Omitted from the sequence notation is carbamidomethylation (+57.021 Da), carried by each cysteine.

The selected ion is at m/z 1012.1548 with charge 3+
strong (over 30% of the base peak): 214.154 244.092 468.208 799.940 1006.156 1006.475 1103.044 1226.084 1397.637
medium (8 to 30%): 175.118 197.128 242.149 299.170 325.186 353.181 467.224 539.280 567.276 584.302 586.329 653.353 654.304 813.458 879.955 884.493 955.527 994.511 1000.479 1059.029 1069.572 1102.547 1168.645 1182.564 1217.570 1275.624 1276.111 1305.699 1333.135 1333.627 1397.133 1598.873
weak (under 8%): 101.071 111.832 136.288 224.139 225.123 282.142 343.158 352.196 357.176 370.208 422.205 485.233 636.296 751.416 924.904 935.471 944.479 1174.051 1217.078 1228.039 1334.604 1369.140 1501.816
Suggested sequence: QLGADVSCSETQCPPVHVNAAGGLPGGTVR
P(correct): 99%
Next best: n/a
PTMs: only the fixed ones | Formula: C125H204N40O44S2 | Share of listed intensity explained: 86% | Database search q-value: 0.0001 | Source protein: 3-phosphoshikimate 1-carboxyvinyltransferase (AXG93_93s1370, A0A176WSA0) | Location: 226-255 | Measured neutral mass: 3033.443 Da
Identified fragments:
101.07  a_1
175.12  y_1
197.13  int. PV
214.15  a_2
224.14  b_2-H2O
225.12  b_2-NH3
242.15  b_2
244.09  int. GAD
282.14  b_3-NH3
299.17  b_3
325.19  int. GGLP
343.16  int. GADV
352.20  b_4-H2O
353.18  b_4-NH3
357.18  int. LGAD
370.21  b_4
467.22  b_5-H2O
468.21  b_5-NH3
485.23  b_5
567.28  b_6-NH3
584.30  b_6
586.33  y_6
653.35  y_14++
654.30  b_7-NH3
751.42  y_16++
799.94  y_17++
813.46  y_9
879.96  y_18++
884.49  y_10
924.90  b_17-H2O++
935.47  y_19-NH3++
955.53  y_11
994.51  y_20++
1006.16  precursor-H2O+++
1006.48  precursor-NH3+++
1059.03  y_21++
1069.57  y_12
1102.55  y_22++
1103.04  y_22++ iso1
1168.65  y_13
1174.05  y_23-NH3++
1182.56  y_23++
1217.08  y_24-H2O++
1217.57  y_24-NH3++
1226.08  y_24++
1305.70  y_14
1333.14  y_26++
1333.63  y_26++ iso1
1501.82  y_16
1598.87  y_17

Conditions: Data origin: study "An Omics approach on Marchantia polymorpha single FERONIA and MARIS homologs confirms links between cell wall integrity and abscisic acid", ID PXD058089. Organism: Marchantia polymorpha. Conditions of this sample: run type: fraction series; material: thallus with rhizoids; pooled conditions: Tak-1, Tak-2, Mpfer-1, Mpmri-1; extract: strong cation exchange fractionation; fraction: SCX fraction 7. The protease used was trypsin. Mass spectrometer Q Exactive Plus, fragmentation HCD.